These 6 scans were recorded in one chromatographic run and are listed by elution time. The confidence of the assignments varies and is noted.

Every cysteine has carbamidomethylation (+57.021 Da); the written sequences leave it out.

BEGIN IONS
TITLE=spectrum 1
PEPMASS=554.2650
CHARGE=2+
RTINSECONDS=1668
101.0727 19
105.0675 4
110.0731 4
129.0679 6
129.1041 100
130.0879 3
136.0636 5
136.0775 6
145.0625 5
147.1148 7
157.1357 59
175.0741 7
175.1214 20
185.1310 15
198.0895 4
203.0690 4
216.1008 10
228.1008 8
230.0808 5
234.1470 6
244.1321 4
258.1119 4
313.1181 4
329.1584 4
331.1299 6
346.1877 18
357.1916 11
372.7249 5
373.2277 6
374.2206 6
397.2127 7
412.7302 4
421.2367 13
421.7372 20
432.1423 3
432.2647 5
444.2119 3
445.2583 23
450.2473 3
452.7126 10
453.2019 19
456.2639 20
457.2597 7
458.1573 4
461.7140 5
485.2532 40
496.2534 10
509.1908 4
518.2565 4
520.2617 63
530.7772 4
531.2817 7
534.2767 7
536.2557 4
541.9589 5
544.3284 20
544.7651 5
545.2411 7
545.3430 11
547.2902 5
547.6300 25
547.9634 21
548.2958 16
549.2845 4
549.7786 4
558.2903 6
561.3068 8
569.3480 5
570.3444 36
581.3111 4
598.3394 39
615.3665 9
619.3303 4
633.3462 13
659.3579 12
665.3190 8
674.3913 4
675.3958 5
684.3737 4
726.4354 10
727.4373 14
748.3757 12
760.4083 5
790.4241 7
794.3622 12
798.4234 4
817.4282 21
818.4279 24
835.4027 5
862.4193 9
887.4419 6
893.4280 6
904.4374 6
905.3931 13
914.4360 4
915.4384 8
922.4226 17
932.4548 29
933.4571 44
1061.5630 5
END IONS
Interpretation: GSTNDLPM[Oxidation]TR
Confidence in the match: high, 90%
Explained intensity: 14%
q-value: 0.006
Identified fragments:
b2: 145.0625
y1: 175.1214
b3-H2O: 228.1008
y4-CH4SO: 456.2639
b5-NH3: 458.1573
y4: 520.2617
y5-CH4SO: 569.3480
y5: 633.3462
y6-CH4SO: 684.3737
y6: 748.3757
y7-CH4SO: 798.4234
y7: 862.4193

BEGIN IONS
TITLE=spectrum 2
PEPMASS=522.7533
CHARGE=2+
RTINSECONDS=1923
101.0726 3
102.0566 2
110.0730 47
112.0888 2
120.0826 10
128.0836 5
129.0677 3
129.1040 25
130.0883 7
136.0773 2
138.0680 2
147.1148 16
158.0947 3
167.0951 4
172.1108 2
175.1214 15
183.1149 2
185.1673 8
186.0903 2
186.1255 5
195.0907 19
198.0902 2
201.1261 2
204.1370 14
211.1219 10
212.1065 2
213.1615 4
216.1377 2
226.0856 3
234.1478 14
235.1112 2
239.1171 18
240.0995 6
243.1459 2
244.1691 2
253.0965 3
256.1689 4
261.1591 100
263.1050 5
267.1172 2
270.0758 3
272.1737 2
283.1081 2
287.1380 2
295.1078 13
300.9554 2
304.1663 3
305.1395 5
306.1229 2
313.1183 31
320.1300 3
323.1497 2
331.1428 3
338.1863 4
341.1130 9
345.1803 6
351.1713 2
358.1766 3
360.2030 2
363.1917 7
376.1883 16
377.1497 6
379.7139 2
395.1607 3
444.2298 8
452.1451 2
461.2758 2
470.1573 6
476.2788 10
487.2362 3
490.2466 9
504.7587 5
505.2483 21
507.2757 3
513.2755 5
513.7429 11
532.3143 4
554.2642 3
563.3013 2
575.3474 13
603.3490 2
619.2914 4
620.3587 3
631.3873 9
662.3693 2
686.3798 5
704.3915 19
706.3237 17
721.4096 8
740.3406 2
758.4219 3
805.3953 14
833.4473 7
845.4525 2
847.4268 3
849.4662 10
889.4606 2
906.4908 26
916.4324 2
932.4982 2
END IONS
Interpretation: [Gln->pyro-Glu]-QQVSEWER
Confidence in the match: high, 90%
Explained intensity: 12%
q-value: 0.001
Identified fragments:
immonium Q: 101.0726
immonium E: 102.0566
immonium R-NH3: 112.0888
y1-NH3: 158.0947
y1: 175.1214
a2: 212.1065
b2: 240.0995
y2-NH3: 287.1380
y2: 304.1663
y3: 490.2466
precursor-H2O(2+): 513.7429
y4: 619.2914
y5: 706.3237
y6: 805.3953
y7-NH3: 916.4324
Probably mixed in: HGQTLFNAR/2 at m/z 522.28, with b2 195.0907, b3 323.1497, y3 360.2030, y4 507.2757, y5 620.3587, y6 721.4096, y7 849.4662, y8 906.4908

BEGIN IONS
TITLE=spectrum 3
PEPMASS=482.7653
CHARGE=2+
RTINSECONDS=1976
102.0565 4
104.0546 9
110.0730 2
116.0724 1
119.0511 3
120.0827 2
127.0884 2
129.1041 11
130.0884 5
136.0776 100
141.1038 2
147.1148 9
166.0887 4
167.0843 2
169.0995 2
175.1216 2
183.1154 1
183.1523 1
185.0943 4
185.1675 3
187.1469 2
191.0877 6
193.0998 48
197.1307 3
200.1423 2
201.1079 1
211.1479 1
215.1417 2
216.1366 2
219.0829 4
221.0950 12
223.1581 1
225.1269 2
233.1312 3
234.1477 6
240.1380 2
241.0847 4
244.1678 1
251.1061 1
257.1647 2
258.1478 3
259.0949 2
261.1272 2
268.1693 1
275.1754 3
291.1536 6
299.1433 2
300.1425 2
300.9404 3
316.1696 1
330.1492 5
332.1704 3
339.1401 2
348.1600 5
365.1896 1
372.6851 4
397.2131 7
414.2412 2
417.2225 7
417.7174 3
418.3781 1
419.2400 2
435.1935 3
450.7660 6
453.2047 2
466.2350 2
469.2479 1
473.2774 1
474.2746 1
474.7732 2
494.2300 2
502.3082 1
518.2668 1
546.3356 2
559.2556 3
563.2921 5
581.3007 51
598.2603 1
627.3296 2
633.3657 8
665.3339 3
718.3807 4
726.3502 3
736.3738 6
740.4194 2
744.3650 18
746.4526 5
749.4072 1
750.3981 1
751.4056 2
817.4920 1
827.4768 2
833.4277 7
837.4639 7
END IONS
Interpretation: M[Oxidation]ALSANTLK
Confidence in the match: high, 90%
Explained intensity: 14%
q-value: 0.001
Identified fragments:
immonium M: 104.0546
y1-H2O: 129.1041
y1-NH3: 130.0884
y1: 147.1148
a2: 191.0877
b2: 219.0829
b3-CH4SO: 268.1693
b3: 332.1704
precursor-CH4SO(2+): 450.7660
y5: 546.3356
y6: 633.3657
y7: 746.4526
y8: 817.4920
Probably mixed in: KPLYVSMK/2 at m/z 483.28, with y3 365.1896, b4 502.3082, y5 627.3296, y7 837.4639

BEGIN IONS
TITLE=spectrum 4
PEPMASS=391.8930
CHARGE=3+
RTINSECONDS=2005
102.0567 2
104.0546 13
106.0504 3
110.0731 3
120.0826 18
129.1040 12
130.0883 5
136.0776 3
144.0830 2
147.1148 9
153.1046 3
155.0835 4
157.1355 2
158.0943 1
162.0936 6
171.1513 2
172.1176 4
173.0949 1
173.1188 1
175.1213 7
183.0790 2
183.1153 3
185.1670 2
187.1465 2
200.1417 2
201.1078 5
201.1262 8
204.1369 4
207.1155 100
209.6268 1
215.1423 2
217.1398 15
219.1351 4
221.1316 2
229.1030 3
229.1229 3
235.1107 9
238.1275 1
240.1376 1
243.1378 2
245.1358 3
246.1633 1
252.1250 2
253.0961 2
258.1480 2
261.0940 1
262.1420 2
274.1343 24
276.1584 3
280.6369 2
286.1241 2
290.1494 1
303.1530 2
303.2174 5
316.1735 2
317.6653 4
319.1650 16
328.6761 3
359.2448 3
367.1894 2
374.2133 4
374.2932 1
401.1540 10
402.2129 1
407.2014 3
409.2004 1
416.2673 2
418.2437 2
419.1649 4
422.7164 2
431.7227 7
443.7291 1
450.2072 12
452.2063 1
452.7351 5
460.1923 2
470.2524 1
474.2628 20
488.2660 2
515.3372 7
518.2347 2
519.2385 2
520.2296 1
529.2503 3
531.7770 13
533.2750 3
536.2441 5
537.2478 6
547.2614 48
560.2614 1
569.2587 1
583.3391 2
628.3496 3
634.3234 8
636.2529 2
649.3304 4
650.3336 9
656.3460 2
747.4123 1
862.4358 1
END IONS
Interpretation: DHIHGVGVLAR
Confidence in the match: high, 90%
Explained intensity: 5%
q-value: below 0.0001
Identified fragments:
immonium H: 110.0731
y1-NH3: 158.0943
y1: 175.1213
b4(2+): 252.1250
b2: 253.0961
b5(2+): 280.6369
y3: 359.2448
y5: 515.3372
b5: 560.2614
Probably mixed in: EALDLTDDKR/3 at m/z 392.54, with y2 303.2174, y3 418.2437, y4 533.2750, y5 634.3234, y6 747.4123, y7 862.4358

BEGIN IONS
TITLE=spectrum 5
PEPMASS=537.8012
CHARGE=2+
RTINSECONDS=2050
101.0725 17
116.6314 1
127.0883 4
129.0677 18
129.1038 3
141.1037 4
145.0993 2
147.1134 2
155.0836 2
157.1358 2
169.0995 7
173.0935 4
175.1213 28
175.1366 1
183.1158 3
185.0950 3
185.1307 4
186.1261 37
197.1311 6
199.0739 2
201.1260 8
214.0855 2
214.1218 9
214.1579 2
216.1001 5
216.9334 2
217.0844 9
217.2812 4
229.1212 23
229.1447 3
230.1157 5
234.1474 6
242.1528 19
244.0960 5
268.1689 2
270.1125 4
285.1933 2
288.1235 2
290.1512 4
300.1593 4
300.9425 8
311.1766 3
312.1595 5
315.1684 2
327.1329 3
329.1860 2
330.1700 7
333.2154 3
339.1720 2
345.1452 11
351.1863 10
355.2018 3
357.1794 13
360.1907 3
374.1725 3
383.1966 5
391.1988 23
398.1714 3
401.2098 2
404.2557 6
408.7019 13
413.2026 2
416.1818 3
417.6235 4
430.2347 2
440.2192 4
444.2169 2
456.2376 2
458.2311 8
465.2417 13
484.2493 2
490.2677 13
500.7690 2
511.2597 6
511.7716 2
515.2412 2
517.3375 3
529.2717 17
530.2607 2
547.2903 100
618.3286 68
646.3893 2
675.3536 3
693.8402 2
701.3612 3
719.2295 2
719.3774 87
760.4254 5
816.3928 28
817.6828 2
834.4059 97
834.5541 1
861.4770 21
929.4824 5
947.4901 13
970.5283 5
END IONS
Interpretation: NVTNEIAVSK
Confidence in the match: high, 90%
Explained intensity: 10%
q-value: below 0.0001
Identified fragments:
y1-H2O: 129.1038
y1: 147.1134
a2: 186.1261
b2: 214.1218
y2: 234.1474
b3: 315.1684
y3: 333.2154
y4: 404.2557
y5: 517.3375
y6: 646.3893
y7: 760.4254
y8: 861.4770
Probably mixed in: GALDTAGVTDR/2 at m/z 538.28, with b2 129.0677, y1 175.1213, b3 242.1528, y2 290.1512, b4 357.1794, y3 391.1988, b5 458.2311, y4 490.2677, y5 547.2903, y6 618.3286, y7 719.3774, y8 834.4059, y9 947.4901

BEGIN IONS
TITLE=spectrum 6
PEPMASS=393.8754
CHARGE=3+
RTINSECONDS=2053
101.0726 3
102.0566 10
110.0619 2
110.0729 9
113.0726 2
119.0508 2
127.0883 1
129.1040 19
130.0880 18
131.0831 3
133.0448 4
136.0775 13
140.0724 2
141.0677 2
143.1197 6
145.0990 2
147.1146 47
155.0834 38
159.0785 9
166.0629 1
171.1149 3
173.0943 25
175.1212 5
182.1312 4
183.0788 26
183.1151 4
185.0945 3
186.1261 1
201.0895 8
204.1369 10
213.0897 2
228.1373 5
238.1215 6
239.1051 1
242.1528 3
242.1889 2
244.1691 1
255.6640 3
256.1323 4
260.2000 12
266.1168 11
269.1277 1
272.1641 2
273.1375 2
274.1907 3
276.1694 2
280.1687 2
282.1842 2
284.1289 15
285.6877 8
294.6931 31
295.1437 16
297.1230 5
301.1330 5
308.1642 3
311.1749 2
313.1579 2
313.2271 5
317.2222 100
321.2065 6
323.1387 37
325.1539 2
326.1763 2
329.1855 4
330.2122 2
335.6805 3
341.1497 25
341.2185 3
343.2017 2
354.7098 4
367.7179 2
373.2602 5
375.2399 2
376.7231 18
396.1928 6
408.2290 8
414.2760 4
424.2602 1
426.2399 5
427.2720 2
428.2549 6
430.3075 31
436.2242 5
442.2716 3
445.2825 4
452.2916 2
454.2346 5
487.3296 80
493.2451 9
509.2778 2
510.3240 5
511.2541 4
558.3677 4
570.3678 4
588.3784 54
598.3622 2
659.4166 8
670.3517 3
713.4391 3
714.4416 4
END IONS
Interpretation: [Gln->pyro-Glu]-QVDAICHVVR
Confidence in the match: low, 55%
Identified fragments:
immonium Q: 101.0726
immonium H: 110.0729
immonium C(cam): 133.0448
y1: 175.1212
a2: 183.1151
y4(2+): 255.6640
y2: 274.1907
y5(2+): 335.6805
y3: 373.2602
y4: 510.3240
y5: 670.3517

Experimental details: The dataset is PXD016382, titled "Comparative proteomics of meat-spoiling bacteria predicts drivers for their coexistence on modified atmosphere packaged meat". Experimental condition: material: bacterial cells; medium: meat simulation medium; time: exponential growth phase. The protein sample was treated with trypsin for digestion. For these measurements the instrument was Q Exactive HF-X and fragmentation was done by HCD.